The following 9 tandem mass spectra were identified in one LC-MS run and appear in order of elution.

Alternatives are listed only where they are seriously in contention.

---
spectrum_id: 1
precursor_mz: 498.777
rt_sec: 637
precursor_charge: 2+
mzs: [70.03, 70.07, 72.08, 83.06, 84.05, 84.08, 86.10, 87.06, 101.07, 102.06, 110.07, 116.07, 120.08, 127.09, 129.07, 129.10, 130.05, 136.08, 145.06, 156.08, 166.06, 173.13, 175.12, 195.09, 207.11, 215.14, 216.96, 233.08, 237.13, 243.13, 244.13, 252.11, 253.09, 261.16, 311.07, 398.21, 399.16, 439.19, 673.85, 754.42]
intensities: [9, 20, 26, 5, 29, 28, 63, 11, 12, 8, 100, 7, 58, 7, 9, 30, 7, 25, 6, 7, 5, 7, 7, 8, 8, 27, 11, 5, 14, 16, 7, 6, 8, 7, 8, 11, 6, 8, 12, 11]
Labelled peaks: Imm-E-H2O = 84.05 | Imm-K-NH3 = 84.08 | Imm-L/I = 86.10 | Imm-N = 87.06 | Imm-E = 102.06 | Imm-H = 110.07 | y(1)-H2O = 129.10 | a(2) = 215.14 | b(2) = 243.13 | y(2)-NH3 = 244.13 | y(2) = 261.16 | y(3) = 398.21 | y(7) = 754.42
ID: LETAALHNK (90%)
Modified residues: none; Molecular formula: C43H73N13O14; Protein match: Succinate dehydrogenase [ubiquinone] iron-sulfur subunit, mitochondrial (HERILL_LOCUS1137, A0A7R8YLR9); Location: 280-288

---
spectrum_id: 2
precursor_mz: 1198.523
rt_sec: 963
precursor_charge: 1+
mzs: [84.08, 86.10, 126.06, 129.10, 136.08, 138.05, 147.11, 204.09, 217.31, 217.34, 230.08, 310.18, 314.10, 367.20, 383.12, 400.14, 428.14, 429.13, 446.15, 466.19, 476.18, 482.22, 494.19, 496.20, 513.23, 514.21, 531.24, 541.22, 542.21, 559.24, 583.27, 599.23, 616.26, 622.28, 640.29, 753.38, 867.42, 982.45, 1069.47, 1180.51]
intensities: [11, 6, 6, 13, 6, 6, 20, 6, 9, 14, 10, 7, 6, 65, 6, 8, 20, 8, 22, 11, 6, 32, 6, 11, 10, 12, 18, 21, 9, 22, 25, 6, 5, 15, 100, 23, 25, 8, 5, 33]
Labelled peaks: Imm-K-NH3 = 84.08 | Imm-L/I = 86.10 | y(1)-H2O = 129.10 | Imm-Y = 136.08 | y(1) = 147.11 | DN internal = 230.08 | y(2) = 310.18 | y(3) = 367.20 | b(4) = 446.15 | y(4) = 482.22 | a(5) = 531.24 | b(5)-H2O = 541.22 | b(5)-NH3 = 542.21 | b(5) = 559.24 | y(5) = 583.27 | b(6)-NH3 = 599.23 | b(6) = 616.26 | y(6)-H2O = 622.28 | y(6) = 640.29 | y(7) = 753.38 | y(8) = 867.42 | y(9) = 982.45 | y(10) = 1069.47 | precursor-H2O = 1180.51
ID: ESDNIGTDGYK (99%)
Modified residues: none; Molecular formula: C49H75N13O22

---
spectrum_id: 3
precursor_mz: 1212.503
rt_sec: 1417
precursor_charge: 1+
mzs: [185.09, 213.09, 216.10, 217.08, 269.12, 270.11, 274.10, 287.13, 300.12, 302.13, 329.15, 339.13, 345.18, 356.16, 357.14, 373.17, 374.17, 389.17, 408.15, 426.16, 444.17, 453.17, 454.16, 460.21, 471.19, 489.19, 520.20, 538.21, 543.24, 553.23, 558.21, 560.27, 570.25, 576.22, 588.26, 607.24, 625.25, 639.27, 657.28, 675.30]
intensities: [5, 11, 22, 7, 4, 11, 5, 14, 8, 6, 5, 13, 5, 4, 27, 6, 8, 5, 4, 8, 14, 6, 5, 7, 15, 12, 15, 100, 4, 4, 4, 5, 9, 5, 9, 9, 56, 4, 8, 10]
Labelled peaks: SP internal = 185.09 | PD internal = 213.09 | b(2) = 216.10 | PDG internal = 270.11 | ASD internal = 274.10 | b(3) = 287.13 | SPD internal = 300.12 | SDV internal = 302.13 | SPDG internal = 357.14 | ASDV internal = 373.17 | b(4) = 374.17 | SDVS internal = 389.17 | b(5) = 489.19 | y(5) = 538.21 | a(6) = 560.27 | b(6)-H2O = 570.25 | b(6) = 588.26 | y(6)-H2O = 607.24 | y(6) = 625.25 | b(7)-H2O = 657.28 | b(7) = 675.30
ID: SQASDVSPDGSY (99%)
Modified residues: none; Molecular formula: C49H73N13O23; Protein match: Uncharacterized protein (HERILL_LOCUS5467, A0A7R8ULW8); Location: 27-38

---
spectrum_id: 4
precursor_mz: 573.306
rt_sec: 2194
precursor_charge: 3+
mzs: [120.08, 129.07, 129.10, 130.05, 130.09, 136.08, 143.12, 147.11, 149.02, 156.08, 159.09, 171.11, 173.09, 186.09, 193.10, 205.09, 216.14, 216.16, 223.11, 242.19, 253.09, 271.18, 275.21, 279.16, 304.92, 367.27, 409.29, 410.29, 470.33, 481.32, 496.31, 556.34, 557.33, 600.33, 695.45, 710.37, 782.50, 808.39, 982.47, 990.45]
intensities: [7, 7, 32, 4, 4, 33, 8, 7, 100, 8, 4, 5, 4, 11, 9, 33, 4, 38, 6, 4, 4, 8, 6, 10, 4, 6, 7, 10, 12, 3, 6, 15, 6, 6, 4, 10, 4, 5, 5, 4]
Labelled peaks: b(2) = 129.07 | y(1)-H2O = 129.10 | y(1)-NH3 = 130.09 | Imm-Y = 136.08 | y(1) = 147.11 | Imm-W = 159.09 | b(3) = 186.09 | y(2) = 275.21 | y(11)²⁺ = 600.33 | y(6) = 695.45 | y(13)²⁺ = 710.37 | y(7) = 782.50
ID: GAGLGYSSGWSHGLIKK (99%)
Modified residues: none; Molecular formula: C78H120N22O22; Protein match: Uncharacterized protein (HERILL_LOCUS8684, A0A7R8URU7); Location: 560-576

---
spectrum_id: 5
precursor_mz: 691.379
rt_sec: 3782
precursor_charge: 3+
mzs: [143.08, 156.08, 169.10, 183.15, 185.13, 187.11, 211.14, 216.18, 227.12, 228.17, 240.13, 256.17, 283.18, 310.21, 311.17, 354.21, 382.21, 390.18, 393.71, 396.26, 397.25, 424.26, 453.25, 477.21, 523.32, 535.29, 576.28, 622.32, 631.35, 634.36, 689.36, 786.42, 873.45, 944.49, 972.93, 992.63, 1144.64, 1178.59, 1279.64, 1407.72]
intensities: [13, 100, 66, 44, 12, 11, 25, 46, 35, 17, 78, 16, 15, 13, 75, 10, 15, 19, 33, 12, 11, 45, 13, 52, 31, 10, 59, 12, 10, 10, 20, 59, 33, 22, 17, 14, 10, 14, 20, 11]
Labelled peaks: b(2) = 143.08 | y(1) = 156.08 | AP internal = 169.10 | PI-CO internal = 183.15 | AI internal = 185.13 | VS internal = 187.11 | PI internal = 211.14 | y(2) = 227.12 | VK internal = 228.17 | b(3) = 240.13 | AAI internal = 256.17 | a(4) = 283.18 | PIV internal = 310.21 | b(4) = 311.17 | a(5) = 354.21 | b(5) = 382.21 | y(3) = 390.18 | y(7)²⁺ = 393.71 | SPIV internal = 397.25 | PAAAI internal = 424.26 | b(6) = 453.25 | y(4) = 477.21 | PAAAIV internal = 523.32 | y(5) = 576.28 | PIVSYA internal = 631.35 | y(6) = 689.36 | y(7) = 786.42 | y(8) = 873.45 | y(9) = 944.49 | y(11) = 1178.59 | y(12) = 1279.64 | y(13) = 1407.72
ID: AAPAAAIVKTSFASPIVSYAH (99%)
Modified residues: none; Molecular formula: C96H150N24O27

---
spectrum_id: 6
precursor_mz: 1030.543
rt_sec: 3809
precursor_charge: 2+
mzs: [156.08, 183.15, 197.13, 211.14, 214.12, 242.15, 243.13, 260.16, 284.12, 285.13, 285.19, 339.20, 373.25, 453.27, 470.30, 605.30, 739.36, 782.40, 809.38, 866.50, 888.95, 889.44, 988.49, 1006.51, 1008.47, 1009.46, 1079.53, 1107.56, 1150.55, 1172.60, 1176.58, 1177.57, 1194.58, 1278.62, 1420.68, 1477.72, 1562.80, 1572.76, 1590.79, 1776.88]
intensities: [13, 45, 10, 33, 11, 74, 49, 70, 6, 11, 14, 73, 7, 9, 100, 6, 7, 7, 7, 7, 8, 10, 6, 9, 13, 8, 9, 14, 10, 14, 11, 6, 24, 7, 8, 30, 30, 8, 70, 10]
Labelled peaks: IP-CO internal = 183.15 | IP internal = 211.14 | b(3) = 214.12 | y(2)-H2O = 242.15 | y(2)-NH3 = 243.13 | y(2) = 260.16 | PEG internal = 284.12 | PIQ internal = 339.20 | y(3) = 373.25 | y(4)-NH3 = 453.27 | y(4) = 470.30 | b(17)²⁺ = 739.36 | y(8) = 866.50 | b(12)-H2O = 988.49 | b(12) = 1006.51 | b(13) = 1107.56 | b(14)-H2O = 1176.58 | b(14)-NH3 = 1177.57 | b(14) = 1194.58 | b(16) = 1420.68 | b(17) = 1477.72 | a(18) = 1562.80 | b(18) = 1590.79
ID: VGGVQAAGAASHTSPEGIPIQL (90%)
Modified residues: none; Molecular formula: C89H146N26O30

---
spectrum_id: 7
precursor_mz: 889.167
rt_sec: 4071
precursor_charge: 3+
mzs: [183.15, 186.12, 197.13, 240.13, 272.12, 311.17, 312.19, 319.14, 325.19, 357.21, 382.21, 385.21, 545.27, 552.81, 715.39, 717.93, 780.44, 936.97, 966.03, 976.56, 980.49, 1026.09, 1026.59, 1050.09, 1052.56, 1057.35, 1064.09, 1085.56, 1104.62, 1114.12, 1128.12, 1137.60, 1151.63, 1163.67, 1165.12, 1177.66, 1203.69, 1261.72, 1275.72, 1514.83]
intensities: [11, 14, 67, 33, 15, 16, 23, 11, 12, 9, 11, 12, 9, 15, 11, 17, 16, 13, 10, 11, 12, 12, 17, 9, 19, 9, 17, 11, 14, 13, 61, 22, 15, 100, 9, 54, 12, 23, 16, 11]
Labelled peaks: a(2) = 186.12 | y(2)-H2O = 197.13 | y(3) = 312.19 | PVQ internal = 325.19 | b(7)-NH3²⁺ = 382.21 | b(10)²⁺ = 552.81 | b(7) = 780.44 | b(17)²⁺ = 966.03 | b(9) = 976.56 | b(19)²⁺ = 1064.09 | b(10) = 1104.62 | b(20)²⁺ = 1128.12 | b(21)²⁺ = 1177.66 | b(11) = 1203.69 | b(23)²⁺ = 1275.72 | b(14) = 1514.83
ID: VNVDRPVPVQVPVDRPYPVQVPVP (90%)
Modified residues: none; Molecular formula: C123H197N33O33; Protein match: Uncharacterized protein (HERILL_LOCUS8684, A0A7R8URU7); Location: 323-346

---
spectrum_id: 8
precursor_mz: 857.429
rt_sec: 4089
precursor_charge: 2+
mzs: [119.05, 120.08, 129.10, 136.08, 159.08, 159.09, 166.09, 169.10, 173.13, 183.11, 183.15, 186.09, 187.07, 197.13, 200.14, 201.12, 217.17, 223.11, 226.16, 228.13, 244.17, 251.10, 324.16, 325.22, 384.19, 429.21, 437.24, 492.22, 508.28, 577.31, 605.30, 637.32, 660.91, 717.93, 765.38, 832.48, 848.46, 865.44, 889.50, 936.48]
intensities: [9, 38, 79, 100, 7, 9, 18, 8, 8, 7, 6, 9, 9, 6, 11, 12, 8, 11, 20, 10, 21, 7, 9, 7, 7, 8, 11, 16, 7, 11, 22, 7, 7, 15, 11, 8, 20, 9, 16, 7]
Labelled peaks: Imm-F = 120.08 | y(1) = 166.09 | a(2) = 173.13 | b(2)-H2O = 183.11 | b(2) = 201.12 | LGG internal = 228.13 | PPE internal = 324.16 | b(5) = 429.21 | PPEI internal = 437.24 | PPEIA internal = 508.28 | b(7)-H2O = 605.30 | PPEIAE internal = 637.32 | b(9) = 865.44 | b(10) = 936.48
ID: SLGGNPPEIAEQVQGAF (90%)
Modified residues: none; Molecular formula: C75H116N20O26; Protein match: Uncharacterized protein (HERILL_LOCUS122, A0A7R8YLT3); Location: 102-118

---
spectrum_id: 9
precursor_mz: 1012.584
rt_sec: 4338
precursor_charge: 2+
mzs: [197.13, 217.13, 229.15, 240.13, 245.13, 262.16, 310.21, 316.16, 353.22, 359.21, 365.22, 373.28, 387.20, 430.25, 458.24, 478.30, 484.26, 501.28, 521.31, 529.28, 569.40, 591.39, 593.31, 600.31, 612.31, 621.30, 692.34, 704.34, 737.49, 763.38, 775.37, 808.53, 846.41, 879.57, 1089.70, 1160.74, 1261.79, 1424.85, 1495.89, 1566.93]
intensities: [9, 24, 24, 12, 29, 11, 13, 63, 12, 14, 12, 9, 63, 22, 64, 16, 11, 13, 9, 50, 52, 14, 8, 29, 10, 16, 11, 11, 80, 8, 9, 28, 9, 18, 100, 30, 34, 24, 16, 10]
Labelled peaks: PV internal = 197.13 | PF-CO internal = 217.13 | b(3) = 240.13 | PF internal = 245.13 | PVL internal = 310.21 | APF internal = 316.16 | APIA internal = 353.22 | a(4) = 359.21 | PAPV internal = 365.22 | y(3) = 373.28 | b(4) = 387.20 | a(5) = 430.25 | b(5) = 458.24 | PAPVL internal = 478.30 | a(6) = 501.28 | PIAAPA internal = 521.31 | b(6) = 529.28 | y(5) = 569.40 | PAPVLL internal = 591.39 | b(7) = 600.31 | PFAAAY internal = 621.30 | y(7) = 737.49 | b(8) = 763.38 | y(8) = 808.53 | b(9)-H2O = 846.41 | y(9) = 879.57 | y(11) = 1089.70 | y(12) = 1160.74 | y(13) = 1261.79 | y(14) = 1424.85 | y(15) = 1495.89 | y(16) = 1566.93
ID: AAPFAAAYTAPIAAPAPVLLK (99%)
Modified residues: none; Molecular formula: C98H154N22O24

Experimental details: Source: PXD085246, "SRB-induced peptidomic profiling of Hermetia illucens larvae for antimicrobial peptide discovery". This sample is of Hermetia illucens origin. Protease treatment was omitted before the peptides were measured. The peptide ions were fragmented by HCD; the mass spectrometer was Q Exactive HF-X.